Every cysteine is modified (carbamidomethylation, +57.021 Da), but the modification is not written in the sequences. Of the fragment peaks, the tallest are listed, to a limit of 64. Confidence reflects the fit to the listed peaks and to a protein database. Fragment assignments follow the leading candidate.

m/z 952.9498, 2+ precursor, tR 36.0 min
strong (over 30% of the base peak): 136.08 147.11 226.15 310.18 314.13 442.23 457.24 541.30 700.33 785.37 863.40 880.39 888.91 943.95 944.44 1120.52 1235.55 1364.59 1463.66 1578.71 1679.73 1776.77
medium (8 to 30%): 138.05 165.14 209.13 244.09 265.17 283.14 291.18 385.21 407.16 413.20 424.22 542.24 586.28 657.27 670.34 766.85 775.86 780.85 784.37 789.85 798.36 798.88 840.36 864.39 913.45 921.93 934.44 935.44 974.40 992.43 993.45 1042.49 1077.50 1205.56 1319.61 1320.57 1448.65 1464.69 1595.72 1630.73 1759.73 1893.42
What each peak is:
y1+	147.11
y2+	310.18
y3+	457.24
y4+	586.28
y5+	700.33
y6+	863.40
y7+	992.43
y8+	1120.52
y9+	1235.55
y10+	1364.59
y11+	1463.66
y12+	1578.71
y12++	789.85
y13+	1679.73
y13++	840.36
y14+	1776.77
y14++	888.91
b2+	226.15
b4+	442.23
b5+	541.30
b6+	670.34
b7+	785.37
b8+	913.45
b9+	1042.49
b10+	1205.56
b11+	1319.61
b12+	1448.65
b13+	1595.72
b13++	798.36
y12-H2O++	780.85
y14-NH3++	880.39
b2-NH3+	209.13
b4-H2O+	424.22
precursor-H2O++	943.95
precursor-NH3++	944.44
internal-NE	244.09
internal-PTD	314.13
internal-EYN	407.16
internal-PTDV	413.20
internal-PTDVED	657.27
imm(Y)	136.08
Putative peptide: KPTDVEDKEYNEFYK (confidence 99%)
Calculated monoisotopic mass: 1903.8840 Da | Precursor error: +0.6 ppm | Bonds covered: 14 of 14 | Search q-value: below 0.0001 | Protein match: Histidine kinase/HSP90-like ATPase domain-containing protein (DPMN_005153, A0A9D4MS56) | Neutral mass: 1903.885 Da

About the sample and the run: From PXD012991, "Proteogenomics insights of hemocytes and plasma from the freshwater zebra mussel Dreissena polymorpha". The origin of the sample is Dreissena polymorpha. Protease: trypsin. Spectra were acquired on Q Exactive.